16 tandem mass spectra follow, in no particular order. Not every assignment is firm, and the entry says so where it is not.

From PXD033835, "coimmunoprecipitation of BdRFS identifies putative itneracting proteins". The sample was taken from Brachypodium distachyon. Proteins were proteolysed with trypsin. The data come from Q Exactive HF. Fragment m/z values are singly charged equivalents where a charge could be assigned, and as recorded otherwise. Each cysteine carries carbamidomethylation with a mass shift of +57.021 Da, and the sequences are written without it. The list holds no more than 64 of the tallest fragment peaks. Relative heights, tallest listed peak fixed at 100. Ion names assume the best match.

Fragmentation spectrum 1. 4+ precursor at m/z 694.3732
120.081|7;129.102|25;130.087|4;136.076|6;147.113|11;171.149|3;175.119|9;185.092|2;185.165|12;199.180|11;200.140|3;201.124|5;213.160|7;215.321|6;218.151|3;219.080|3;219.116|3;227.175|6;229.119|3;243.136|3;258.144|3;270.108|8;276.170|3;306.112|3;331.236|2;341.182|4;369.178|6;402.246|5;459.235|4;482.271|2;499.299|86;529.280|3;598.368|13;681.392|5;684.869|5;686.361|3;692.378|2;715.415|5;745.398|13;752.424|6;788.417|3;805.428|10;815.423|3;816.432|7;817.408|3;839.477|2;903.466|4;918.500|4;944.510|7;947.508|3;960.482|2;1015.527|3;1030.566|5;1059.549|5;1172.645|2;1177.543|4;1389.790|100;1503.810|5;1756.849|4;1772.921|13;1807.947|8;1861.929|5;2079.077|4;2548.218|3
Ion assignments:
y1 +R: 175.12
y4 +GGI: 402.25
y5 +P: 499.30
y6 +V: 598.37
y7 +M[Oxidation]: 745.40
y8 +A: 816.43
y9 +S: 903.47
b2 +VL: 213.16
b6: 692.38
b14: 1503.81
b14++: 752.42
b17 +PGD: 1772.92
b20++ +VSA: 1015.53
y5-NH3: 482.27
y9-CH4SO: 839.48
b7-NH3: 788.42
b11-NH3: 1172.65
a2: 185.17
VSA internal: 258.14
PGD internal: 270.11
SAM[Oxidation] internal: 306.11
VPGD internal: 369.18
Best hit: VLENVHIAANKNTVPGDVSAM[Oxidation]VPGGIR
Confidence: 90%
Mass error: +3.3 ppm; Bond coverage: 11 of 26; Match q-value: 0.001; Protein match: Serine hydroxymethyltransferase (LOC100843106, I1GNI8); Position in protein: 400-426; Organism: Brachypodium distachyon; Order taken from the database: V1-L2, E3-H6, I7-V14, P15-D17, G24-I26

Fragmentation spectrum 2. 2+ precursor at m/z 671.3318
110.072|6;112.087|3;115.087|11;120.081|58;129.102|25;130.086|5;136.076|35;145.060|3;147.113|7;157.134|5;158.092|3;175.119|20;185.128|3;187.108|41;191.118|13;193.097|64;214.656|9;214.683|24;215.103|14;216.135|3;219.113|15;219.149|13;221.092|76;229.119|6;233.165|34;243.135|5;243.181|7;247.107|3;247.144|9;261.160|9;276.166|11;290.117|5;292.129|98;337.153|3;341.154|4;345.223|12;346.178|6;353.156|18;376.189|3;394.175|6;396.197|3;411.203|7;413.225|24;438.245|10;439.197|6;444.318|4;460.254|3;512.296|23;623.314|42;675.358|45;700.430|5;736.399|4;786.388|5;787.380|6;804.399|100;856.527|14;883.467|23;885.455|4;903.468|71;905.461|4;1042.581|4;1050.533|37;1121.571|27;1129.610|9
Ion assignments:
y1 +R: 175.12
y2 +T: 276.17
y3 +H: 413.23
y4 +V: 512.30
y5 +Y: 675.36
y6 +E: 804.40
y7 +V: 903.47
y8 +F: 1050.53
y9 +A: 1121.57
b2 +GY: 221.09
b3 +A: 292.13
b4 +F: 439.20
y1-NH3: 158.09
y3-NH3: 396.20
y6-H2O: 786.39
y6-NH3: 787.38
y7-H2O: 885.46
a2: 193.10
a4: 411.20
AF-CO internal: 191.12
AF internal: 219.11
FV-CO internal: 219.15
VE internal: 229.12
FV internal: 247.14
FVE internal: 376.19
imm. H: 110.07
imm. R-NH3: 112.09
imm. F: 120.08
imm. Y: 136.08
Best hit: GYAFVEYVHTR
Confidence: 99%
Mass error: -1.7 ppm; Bond coverage: 9 of 10; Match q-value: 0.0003; Protein match: RRM domain-containing protein (LOC100822879, I1I596); Position in protein: 180-190; Organism: Brachypodium distachyon; Order taken from the database: G1-Y2

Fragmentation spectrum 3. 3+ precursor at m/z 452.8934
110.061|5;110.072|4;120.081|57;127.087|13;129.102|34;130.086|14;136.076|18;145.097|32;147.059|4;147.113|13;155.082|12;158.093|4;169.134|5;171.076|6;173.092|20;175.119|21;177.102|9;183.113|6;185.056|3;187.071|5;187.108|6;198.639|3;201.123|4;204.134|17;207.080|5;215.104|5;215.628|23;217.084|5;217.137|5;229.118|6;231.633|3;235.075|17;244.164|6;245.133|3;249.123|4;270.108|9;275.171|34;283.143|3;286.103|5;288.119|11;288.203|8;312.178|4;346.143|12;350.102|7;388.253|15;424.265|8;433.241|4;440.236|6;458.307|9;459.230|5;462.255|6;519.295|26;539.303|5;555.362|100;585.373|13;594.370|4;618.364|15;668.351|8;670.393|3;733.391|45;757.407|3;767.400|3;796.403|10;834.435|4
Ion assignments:
y1 +R: 175.12
y2 +H: 312.18
y3 +Q: 440.24
y4 +V: 539.30
y5 +E: 668.35
y6 +Q: 796.40
y1-NH3: 158.09
imm. H: 110.07
imm. F: 120.08
Best hit: AGFEGVQEVQHR
Confidence: 99%
Mass error: +0.1 ppm; Bond coverage: 6 of 11; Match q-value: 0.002; Protein match: Small ribosomal subunit protein uS10 domain-containing protein (LOC100838410, I1H1V2); Position in protein: 16-27; Organism: Brachypodium distachyon; Order taken from the database: A1-V6

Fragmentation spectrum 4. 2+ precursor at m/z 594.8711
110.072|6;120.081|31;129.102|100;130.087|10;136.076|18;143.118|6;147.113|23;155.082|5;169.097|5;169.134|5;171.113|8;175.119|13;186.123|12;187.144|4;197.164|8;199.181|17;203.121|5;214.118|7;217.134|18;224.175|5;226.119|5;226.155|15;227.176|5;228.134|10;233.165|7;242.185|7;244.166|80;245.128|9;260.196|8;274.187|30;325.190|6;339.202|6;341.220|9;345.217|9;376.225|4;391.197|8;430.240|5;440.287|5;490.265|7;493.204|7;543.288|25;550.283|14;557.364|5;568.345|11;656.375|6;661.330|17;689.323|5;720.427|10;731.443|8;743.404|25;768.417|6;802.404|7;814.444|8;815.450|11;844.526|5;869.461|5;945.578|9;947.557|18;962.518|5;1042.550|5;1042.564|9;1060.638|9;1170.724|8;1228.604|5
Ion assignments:
y1 +K: 147.11
y2 +P: 244.17
y3 +T: 345.22
y5 +VL: 557.36
y6 +Y: 720.43
y8 +NL: 947.56
y9 +L: 1060.64
b2 +KL: 242.19
b6: 731.44
b7 +L: 844.53
b8 +T: 945.58
y1-H2O: 129.10
y1-NH3: 130.09
y2-H2O: 226.16
y4-H2O: 440.29
b2-H2O: 224.18
b3-NH3: 339.20
LNL internal: 341.22
LYV internal: 376.23
NLY internal: 391.20
NLYV internal: 490.27
imm. Y: 136.08
Best hit: KLNLYVLTPK
Confidence: 99%
Mass error: -0.1 ppm; Bond coverage: 8 of 9; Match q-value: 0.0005; Order taken from the database: N3-L4

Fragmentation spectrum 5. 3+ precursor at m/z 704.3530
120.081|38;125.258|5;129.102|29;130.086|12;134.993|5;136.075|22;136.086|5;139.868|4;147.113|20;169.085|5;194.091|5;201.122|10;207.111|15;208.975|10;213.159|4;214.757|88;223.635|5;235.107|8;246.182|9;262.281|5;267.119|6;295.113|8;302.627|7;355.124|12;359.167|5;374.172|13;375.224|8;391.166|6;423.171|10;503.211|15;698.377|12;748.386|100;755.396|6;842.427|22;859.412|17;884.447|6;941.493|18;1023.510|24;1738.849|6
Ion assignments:
y1 +K: 147.11
y2 +V: 246.18
y3 +E: 375.22
y6 +PFE: 748.39
y8 +FQ: 1023.51
b7: 698.38
b9 +SG: 842.43
b10 +V: 941.49
y1-H2O: 129.10
y1-NH3: 130.09
y7-NH3: 859.41
b5-NH3++: 235.11
LS internal: 201.12
VL internal: 213.16
M[Oxidation]F internal: 295.11
PFE internal: 374.17
SGVM[Oxidation] internal: 391.17
M[Oxidation]FQ internal: 423.17
PFEE internal: 503.21
imm. F: 120.08
Best hit: GGNKEVLSGVM[Oxidation]FQPFEEVK
Confidence: 90%
Mass error: -1.6 ppm; Bond coverage: 8 of 18; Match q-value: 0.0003; Protein match: Ferritin (LOC100837024, I1IV67); Position in protein: 43-61; Organism: Brachypodium distachyon; Order taken from the database: G1-L7, S8-G9, F12-Q13, P14-E16

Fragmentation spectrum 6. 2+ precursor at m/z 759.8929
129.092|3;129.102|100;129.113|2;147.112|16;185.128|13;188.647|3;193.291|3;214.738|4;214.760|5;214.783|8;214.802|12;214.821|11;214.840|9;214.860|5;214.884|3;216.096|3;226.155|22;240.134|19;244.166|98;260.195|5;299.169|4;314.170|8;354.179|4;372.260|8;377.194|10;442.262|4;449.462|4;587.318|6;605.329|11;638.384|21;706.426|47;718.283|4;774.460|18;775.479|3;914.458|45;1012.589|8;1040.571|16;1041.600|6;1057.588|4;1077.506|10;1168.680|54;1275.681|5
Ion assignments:
y1 +K: 147.11
y2 +L: 260.20
y9: 914.46
y10 +Y: 1077.51
b2 +IA: 185.13
b3 +E: 314.17
b4 +K: 442.26
b5 +Y: 605.33
y1-H2O: 129.10
b5-H2O: 587.32
Best hit: IAEKYPAGQEGDLK
Confidence: 90%
Mass error: -0.9 ppm; Bond coverage: 6 of 13; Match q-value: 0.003; Protein match: Peptidase M16C associated domain-containing protein (LOC100836872, I1IEX5); Position in protein: 370-383; Organism: Brachypodium distachyon; Order taken from the database: I1-A2, P6-D12

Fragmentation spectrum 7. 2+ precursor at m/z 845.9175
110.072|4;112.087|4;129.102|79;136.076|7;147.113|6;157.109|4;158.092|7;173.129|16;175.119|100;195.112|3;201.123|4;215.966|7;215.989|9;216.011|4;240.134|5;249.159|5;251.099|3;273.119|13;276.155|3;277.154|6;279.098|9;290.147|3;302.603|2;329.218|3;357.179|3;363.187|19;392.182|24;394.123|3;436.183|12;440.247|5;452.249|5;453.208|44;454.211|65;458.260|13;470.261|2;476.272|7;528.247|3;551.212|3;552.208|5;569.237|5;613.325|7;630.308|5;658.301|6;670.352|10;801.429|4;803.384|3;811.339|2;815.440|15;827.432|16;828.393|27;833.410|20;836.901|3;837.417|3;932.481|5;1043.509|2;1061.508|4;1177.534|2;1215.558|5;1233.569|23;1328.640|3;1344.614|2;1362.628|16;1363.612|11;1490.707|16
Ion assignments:
y1 +K: 147.11
y2 +E: 276.16
y3 +S: 363.19
y4 +I: 476.27
y5 +H: 613.33
y6 +G: 670.35
y7 +Y: 833.41
y8 +V: 932.48
y9 +E: 1061.51
y11 +GD: 1233.57
y12 +E: 1362.63
y13 +K: 1490.71
b2 +SL: 201.12
b3 +K: 329.22
b4 +E: 458.26
b6 +GD: 630.31
b11: 1215.56
b12 +I: 1328.64
y1-H2O: 129.10
y9-H2O: 1043.51
y12-H2O: 1344.61
b4-H2O: 440.25
a2: 173.13
p-H2O++: 836.90
EVY internal: 392.18
imm. H: 110.07
imm. Y: 136.08
Best hit: SLKEGDEVYGHISEK
Confidence: 99%
Mass error: -0.3 ppm; Bond coverage: 12 of 14; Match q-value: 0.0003; Protein match: Enoyl reductase (ER) domain-containing protein (LOC100825430, I1I6Q9); Position in protein: 155-169; Organism: Brachypodium distachyon; Order taken from the database: S1-L2, G5-D6

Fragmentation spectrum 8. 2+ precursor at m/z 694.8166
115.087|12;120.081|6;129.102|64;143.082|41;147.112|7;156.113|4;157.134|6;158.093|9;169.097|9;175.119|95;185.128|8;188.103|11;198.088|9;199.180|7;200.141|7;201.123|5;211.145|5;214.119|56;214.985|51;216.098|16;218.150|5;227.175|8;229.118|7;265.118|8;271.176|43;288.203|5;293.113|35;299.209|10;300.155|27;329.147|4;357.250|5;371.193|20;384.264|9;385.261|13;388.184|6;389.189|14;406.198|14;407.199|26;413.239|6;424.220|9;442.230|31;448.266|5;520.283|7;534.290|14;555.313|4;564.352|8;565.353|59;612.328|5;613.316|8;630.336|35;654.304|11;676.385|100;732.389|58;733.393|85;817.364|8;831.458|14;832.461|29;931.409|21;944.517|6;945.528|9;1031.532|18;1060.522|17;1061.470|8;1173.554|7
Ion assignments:
y1 +R: 175.12
y5: 654.30
y6 +Y: 817.36
y7 +N: 931.41
b2 +NT: 216.10
y1-NH3: 158.09
b2-H2O: 198.09
a2: 188.10
Best hit: NTLENYAYNMR
Confidence: 90%
Mass error: -0.3 ppm; Bond coverage: 5 of 10; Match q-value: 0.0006; Protein match: Uncharacterized protein (LOC100825082, I1GLJ6); Position in protein: 547-557; Organism: Brachypodium distachyon; Order taken from the database: N1-T2, L3-E4, A7-M10

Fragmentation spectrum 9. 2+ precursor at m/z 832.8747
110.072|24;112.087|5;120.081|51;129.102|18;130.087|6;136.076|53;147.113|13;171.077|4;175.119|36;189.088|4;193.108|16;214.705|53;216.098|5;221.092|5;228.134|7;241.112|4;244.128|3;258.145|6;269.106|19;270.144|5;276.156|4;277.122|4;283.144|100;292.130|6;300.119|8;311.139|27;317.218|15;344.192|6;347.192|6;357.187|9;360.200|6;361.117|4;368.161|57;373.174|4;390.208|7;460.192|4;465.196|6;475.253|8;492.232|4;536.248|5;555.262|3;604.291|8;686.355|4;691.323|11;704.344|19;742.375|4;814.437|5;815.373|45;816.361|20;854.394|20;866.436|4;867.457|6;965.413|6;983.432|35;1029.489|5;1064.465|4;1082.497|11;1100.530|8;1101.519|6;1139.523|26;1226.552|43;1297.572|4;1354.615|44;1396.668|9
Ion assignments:
y1 +K: 147.11
y2 +E: 276.16
y3 +A: 347.19
y4 +Q: 475.25
y5 +E: 604.29
y6 +S: 691.32
y7 +Y: 854.39
y8 +E: 983.43
y9 +V: 1082.50
y10 +G: 1139.52
y11 +S: 1226.55
y13 +GA: 1354.62
b2 +FY: 311.14
b3 +G: 368.16
y1-H2O: 129.10
y1-NH3: 130.09
y2-H2O: 258.15
y8-H2O: 965.41
a2: 283.14
GAS internal: 216.10
YG internal: 221.09
SGV internal: 244.13
YGA internal: 292.13
SGVE internal: 373.17
imm. F: 120.08
imm. Y: 136.08
Best hit: FYGASGVEYSEQAEK
Confidence: 99%
Mass error: -1.0 ppm; Bond coverage: 13 of 14; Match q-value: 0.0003; Protein match: Formate--tetrahydrofolate ligase (LOC100821958, I1IQK7); Position in protein: 620-634; Organism: Brachypodium distachyon; Order taken from the database: F1-Y2

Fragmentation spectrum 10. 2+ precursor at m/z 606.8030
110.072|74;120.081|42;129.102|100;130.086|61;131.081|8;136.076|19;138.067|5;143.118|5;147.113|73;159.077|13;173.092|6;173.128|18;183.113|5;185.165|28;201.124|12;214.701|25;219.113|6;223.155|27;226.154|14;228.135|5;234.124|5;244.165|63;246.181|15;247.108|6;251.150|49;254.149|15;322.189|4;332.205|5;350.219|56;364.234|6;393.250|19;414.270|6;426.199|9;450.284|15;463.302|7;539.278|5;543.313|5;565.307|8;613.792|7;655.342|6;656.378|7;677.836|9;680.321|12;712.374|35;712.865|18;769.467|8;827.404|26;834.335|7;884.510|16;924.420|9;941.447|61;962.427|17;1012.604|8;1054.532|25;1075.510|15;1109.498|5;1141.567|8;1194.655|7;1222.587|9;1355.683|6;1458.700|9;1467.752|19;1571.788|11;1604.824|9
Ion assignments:
y1 +K: 147.11
y3 +RF: 450.28
y4 +D: 565.31
y5 +F: 712.37
y6 +D: 827.40
y7 +N: 941.45
y8 +L: 1054.53
y9 +S: 1141.57
b2 +AS: 159.08
y1-H2O: 129.10
y1-NH3: 130.09
y7-NH3: 924.42
b3-H2O: 254.15
a2: 131.08
a3: 244.17
imm. F: 120.08
Best hit: ASLNDFDRFK
Confidence: 99%
Mass error: -1.7 ppm; Bond coverage: 8 of 9; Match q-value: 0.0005; Order taken from the database: R8-F9

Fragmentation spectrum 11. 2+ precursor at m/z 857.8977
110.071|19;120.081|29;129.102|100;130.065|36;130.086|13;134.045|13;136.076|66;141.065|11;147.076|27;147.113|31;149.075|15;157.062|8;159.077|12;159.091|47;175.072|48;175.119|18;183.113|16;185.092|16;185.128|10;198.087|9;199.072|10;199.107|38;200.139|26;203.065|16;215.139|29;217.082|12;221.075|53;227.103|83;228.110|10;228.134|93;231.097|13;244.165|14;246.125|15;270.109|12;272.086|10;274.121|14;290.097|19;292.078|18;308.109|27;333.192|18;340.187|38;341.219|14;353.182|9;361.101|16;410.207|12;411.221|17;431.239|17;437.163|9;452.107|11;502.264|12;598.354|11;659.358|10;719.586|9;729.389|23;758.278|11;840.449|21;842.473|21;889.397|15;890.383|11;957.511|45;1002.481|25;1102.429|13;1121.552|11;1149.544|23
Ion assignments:
y1 +D: 134.05
y2 +S: 221.08
y3 +S: 308.11
y7: 758.28
b2 +LN: 228.13
b3 +I: 341.22
b5 +KE: 598.35
b6 +M: 729.39
b7 +L: 842.47
b8 +D: 957.51
y2-H2O: 203.07
y3-H2O: 290.10
a2: 200.14
DYGT internal: 437.16
imm. Y: 136.08
Best hit: LNIKEMLDYGTESSD
Confidence: 99%
Mass error: +2.4 ppm; Bond coverage: 9 of 14; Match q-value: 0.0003; Protein match: Ribosomal protein (LOC100842737, I1HJY8); Position in protein: 336-350; Organism: Brachypodium distachyon; Order taken from the database: L1-N2, K4-E5, Y9-E12

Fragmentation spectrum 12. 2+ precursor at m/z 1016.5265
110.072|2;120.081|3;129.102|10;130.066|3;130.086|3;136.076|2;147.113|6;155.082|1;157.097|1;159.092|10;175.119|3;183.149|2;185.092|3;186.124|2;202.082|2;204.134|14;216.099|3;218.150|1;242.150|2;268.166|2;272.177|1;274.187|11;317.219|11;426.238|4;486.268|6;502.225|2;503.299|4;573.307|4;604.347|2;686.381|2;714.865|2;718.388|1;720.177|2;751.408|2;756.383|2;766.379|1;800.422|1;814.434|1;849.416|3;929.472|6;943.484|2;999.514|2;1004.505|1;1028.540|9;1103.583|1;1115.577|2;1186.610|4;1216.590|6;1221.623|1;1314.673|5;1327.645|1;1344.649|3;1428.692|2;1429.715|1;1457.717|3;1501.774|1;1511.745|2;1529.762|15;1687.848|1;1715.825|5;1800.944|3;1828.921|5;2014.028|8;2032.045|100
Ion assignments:
y1 +K: 147.11
y2 +G: 204.13
y3 +I: 317.22
y4 +W: 503.30
y5 +T: 604.35
y6 +N: 718.39
y9 +SAQ: 1004.51
y10 +V: 1103.58
y13++ +RIE: 751.41
b2 +NS: 202.08
b7: 800.42
b8 +E: 929.47
b9 +V: 1028.54
b10 +S: 1115.58
b11 +A: 1186.61
b12 +Q: 1314.67
b13 +N: 1428.69
b13++: 714.87
b14 +T: 1529.76
b15 +W: 1715.83
b16 +I: 1828.92
b17++ +G: 943.48
y1-H2O: 129.10
y1-NH3: 130.09
y2-H2O: 186.12
y4-NH3: 486.27
b14-H2O: 1511.75
b14-H2O++: 756.38
b15-H2O++: 849.42
a15: 1687.85
p: 2032.05
imm. W: 159.09
Best hit: NSLTDRIEVSAQNTWIGK
Confidence: 99%
Mass error: -0.0 ppm; Bond coverage: 13 of 17; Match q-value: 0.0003; Protein match: Triosephosphate isomerase (LOC100829343, I1IS83); Position in protein: 100-117; Organism: Brachypodium distachyon; Order taken from the database: N1-S2, L3-D5, R6-I7

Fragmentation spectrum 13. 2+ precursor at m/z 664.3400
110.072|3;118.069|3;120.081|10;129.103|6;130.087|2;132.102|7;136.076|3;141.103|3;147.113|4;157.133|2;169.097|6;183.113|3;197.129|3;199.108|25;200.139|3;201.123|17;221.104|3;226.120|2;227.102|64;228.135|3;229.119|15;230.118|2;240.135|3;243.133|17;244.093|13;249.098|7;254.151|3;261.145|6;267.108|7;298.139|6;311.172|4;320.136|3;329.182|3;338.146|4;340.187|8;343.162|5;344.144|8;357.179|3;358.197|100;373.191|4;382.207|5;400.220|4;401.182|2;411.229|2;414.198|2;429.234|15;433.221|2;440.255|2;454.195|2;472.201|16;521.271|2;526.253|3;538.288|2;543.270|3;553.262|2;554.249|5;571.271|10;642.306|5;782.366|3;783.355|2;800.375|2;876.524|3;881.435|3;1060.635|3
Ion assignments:
y1 +I: 132.10
y2 +E: 261.15
y3 +P: 358.20
y4 +A: 429.23
b2 +DL: 229.12
b3 +D: 344.14
b4 +Q: 472.20
b5 +V: 571.27
b6 +A: 642.31
b8 +GT: 800.38
y2-H2O: 243.13
y3-H2O: 340.19
y4-H2O: 411.23
b4-H2O: 454.20
b5-H2O: 553.26
b5-NH3: 554.25
b8-H2O: 782.37
b8-NH3: 783.36
b9-H2O: 881.44
a2: 201.12
AP-CO internal: 141.10
AP internal: 169.10
PE-CO internal: 199.11
QV-CO internal: 200.14
PE internal: 227.10
QV internal: 228.14
DQ internal: 244.09
APE internal: 298.14
VAGT internal: 329.18
DQV internal: 343.16
LDQ internal: 357.18
DQVA internal: 414.20
Best hit: DLDQVAGTVAPEI
Confidence: 99%
Mass error: -1.0 ppm; Bond coverage: 10 of 12; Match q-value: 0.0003; Protein match: 40S ribosomal protein S19 (LOC100831550, I1IIW0); Position in protein: 141-153; Organism: Brachypodium distachyon; Order taken from the database: D1-L2, G7-T8

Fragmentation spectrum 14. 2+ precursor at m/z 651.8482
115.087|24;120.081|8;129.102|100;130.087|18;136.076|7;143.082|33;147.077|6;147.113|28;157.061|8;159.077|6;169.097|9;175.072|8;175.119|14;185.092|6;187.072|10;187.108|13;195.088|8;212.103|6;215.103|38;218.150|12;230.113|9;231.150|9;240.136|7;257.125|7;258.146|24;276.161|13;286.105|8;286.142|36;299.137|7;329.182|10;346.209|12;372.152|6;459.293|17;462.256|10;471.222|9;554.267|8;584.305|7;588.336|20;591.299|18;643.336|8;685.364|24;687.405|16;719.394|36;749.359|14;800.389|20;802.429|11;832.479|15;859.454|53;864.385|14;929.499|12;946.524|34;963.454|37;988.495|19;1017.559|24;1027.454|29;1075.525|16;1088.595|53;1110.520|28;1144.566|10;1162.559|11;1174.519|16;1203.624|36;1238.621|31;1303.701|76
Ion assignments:
y1 +K: 147.11
y4 +SVE: 462.26
y5 +E: 591.30
y6 +K: 719.39
y7 +I: 832.48
y8 +N: 946.52
y9 +A: 1017.56
y10 +A: 1088.60
y11 +D: 1203.62
b2 +VD: 215.10
b3 +A: 286.14
b5 +AN: 471.22
b6 +I: 584.31
y1-H2O: 129.10
y1-NH3: 130.09
y8-NH3: 929.50
a2: 187.11
a3: 258.15
p-NH3++: 643.34
AAN internal: 257.13
DAAN internal: 372.15
Best hit: VDAANIKESVEK
Confidence: 99%
Mass error: -0.7 ppm; Bond coverage: 9 of 11; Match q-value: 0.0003; Order taken from the database: S9-E11

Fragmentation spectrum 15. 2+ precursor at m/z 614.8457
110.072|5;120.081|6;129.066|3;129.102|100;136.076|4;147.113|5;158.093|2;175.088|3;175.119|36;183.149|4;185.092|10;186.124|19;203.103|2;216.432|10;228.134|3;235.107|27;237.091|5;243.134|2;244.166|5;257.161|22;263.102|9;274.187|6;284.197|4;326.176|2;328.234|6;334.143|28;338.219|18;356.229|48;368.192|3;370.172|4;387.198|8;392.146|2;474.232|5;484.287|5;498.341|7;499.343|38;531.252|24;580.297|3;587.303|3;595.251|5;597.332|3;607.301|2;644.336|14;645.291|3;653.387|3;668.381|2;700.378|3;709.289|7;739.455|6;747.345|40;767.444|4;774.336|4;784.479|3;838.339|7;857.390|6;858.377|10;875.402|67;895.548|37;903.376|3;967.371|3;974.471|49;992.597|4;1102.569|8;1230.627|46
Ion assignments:
y2 +SM: 237.09
y3 +P: 334.14
b6: 668.38
b7 +V: 767.44
b8 +K: 895.55
b9 +P: 992.60
b6-NH3++: 326.18
a3: 257.16
a7: 739.46
Best hit: VANRLNVKPSM
Confidence: 90%
Mass error: +0.9 ppm; Bond coverage: 4 of 10; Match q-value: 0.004; Protein match: Catalase (LOC100846426, I1HWC4); Position in protein: 486-496; Organism: Brachypodium distachyon; Order taken from the database: V1-N6, S10-M11

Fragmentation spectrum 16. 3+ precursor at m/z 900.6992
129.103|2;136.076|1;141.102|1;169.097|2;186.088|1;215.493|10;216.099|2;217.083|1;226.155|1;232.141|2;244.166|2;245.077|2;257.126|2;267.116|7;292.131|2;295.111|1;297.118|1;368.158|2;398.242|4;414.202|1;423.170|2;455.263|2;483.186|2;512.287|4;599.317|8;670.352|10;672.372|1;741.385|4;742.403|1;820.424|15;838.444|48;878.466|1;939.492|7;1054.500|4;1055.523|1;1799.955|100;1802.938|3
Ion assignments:
y2 +PK: 244.17
y4 +PG: 398.24
y5 +G: 455.26
y6 +G: 512.29
y7 +S: 599.32
y8 +A: 670.35
y9 +A: 741.39
y10 +P: 838.44
y11 +T: 939.49
b2 +MY: 295.11
b3 +Q: 423.17
y1-H2O: 129.10
y2-H2O: 226.16
y10-H2O: 820.42
a2: 267.12
PA-CO internal: 141.10
PA internal: 169.10
QG internal: 186.09
ASG internal: 216.10
DT internal: 217.08
DE internal: 245.08
QGA internal: 257.13
YQ internal: 292.13
imm. Y: 136.08
Best hit: MYQGAGADM[Oxidation]EGSGMDEDTPAASGGPGPK
Confidence: 45%
Runners-up: MYQGAGADMEGSGM[Oxidation]DEDTPAASGGPGPK (prob. 45%)
Localization is not certain.
Protein match: Uncharacterized protein (LOC100843308, I1IHD0); Position in protein: 616-643; Organism: Brachypodium distachyon